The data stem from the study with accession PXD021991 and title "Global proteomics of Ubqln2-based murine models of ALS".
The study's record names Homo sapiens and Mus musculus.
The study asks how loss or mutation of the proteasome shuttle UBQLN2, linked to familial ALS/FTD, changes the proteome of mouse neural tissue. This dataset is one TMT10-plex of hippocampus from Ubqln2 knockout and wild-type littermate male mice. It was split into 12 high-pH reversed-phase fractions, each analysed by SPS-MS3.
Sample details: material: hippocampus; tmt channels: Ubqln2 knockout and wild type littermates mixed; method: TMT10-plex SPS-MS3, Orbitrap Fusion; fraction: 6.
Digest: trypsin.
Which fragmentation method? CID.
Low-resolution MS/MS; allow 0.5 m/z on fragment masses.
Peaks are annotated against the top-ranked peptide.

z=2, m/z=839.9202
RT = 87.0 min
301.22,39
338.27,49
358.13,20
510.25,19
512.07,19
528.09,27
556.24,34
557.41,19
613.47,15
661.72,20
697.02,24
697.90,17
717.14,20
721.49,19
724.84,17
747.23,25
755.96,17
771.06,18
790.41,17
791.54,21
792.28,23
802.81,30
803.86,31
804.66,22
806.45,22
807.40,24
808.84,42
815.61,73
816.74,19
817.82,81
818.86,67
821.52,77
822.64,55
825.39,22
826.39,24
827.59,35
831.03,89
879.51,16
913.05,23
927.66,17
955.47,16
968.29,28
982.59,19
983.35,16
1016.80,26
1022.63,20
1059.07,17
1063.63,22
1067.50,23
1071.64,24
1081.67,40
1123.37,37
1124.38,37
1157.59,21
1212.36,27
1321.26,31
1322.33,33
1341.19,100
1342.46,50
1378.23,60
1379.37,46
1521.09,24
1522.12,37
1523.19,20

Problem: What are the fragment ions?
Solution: y2 +YR 338.27, y5 +VME 697.02, y6 +E 826.39, y7 +E 955.47, y9 +PA 1123.37, y11 +PT 1321.26, y12 +G 1378.23, b1 +(+229.16)-A 301.22, b2 +G 358.13, b4 +PT 556.24, b8 982.59, b9 +V 1081.67, b10 +M 1212.36, a4 528.09, precursor-H2O++ 831.03, y12 M+1 1379.37

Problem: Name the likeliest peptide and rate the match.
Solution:
1. (+229.16)-AGPTPAEEVMEYR | 99%